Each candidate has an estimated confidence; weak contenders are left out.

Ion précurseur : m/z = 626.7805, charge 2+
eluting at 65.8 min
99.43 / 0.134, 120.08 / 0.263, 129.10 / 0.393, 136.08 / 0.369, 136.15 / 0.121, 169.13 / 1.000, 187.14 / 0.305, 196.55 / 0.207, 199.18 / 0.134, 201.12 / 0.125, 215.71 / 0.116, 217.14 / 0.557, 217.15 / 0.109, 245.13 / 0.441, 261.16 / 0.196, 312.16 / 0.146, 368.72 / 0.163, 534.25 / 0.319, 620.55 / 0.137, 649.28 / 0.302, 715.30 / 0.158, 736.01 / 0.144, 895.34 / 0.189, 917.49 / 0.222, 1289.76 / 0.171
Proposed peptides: {"LMLDMDGTDNK": "99%"}
Modified residues: none | Bonds covered: 5 of 10 | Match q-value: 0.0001 | Protein match: phosphopyruvate hydratase (ENO1, A0A671TM03) | Location: 121-131 | Species: Sparus aurata | Observed mass: 1251.546 Da | Order not fixed by the main ion series: L1-M2, D4-M5, G7-D9, N10-K11
Ions assigned: {"a2": 217.14, "b2": 245.13, "y1-H2O": 129.10, "y5": 534.25, "y6": 649.28, "y2": 261.16, "y8": 895.34}

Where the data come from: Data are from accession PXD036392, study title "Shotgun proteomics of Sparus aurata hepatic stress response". The biological source of the sample is Sparus aurata. Digestion: trypsin. Data were collected on Q Exactive.